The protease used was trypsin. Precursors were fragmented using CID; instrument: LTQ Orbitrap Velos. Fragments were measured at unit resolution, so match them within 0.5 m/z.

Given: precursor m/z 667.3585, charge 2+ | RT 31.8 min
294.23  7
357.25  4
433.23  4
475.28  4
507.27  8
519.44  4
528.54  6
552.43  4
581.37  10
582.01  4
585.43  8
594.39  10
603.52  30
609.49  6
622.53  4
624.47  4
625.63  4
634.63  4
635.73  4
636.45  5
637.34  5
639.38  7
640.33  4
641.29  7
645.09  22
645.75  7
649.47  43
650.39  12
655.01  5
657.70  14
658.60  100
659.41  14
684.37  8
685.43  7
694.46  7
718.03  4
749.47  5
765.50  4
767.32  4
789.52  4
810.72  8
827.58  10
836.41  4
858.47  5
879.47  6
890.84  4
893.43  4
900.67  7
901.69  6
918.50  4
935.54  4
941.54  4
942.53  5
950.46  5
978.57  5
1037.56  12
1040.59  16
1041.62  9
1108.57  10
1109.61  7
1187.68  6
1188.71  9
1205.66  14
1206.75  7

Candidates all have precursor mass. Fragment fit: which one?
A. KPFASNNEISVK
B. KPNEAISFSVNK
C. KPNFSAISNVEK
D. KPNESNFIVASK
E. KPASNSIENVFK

(E)
b and y ion matches: 7 for A, 6 for B, 6 for C, 6 for D and 18 for E.

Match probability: 99%
Peak assignments: 658.60: parent-H2O^2; 603.52: y11^2; 1040.59: b10; 1205.66: y11; 1037.56: y9; 594.39: b11^2 or y11-H2O^2; 1108.57: y10; 827.58: b8; 1188.71: y11-NH3; 1041.62: b10 13C; 507.27: y4; 585.43: b6; 1206.75: y11 13C; 294.23: y2; 1109.61: y10 13C; 749.47: y6; 950.46: y8; 636.45: y5; 836.41: y7; 941.54: b9; 519.44: y9^2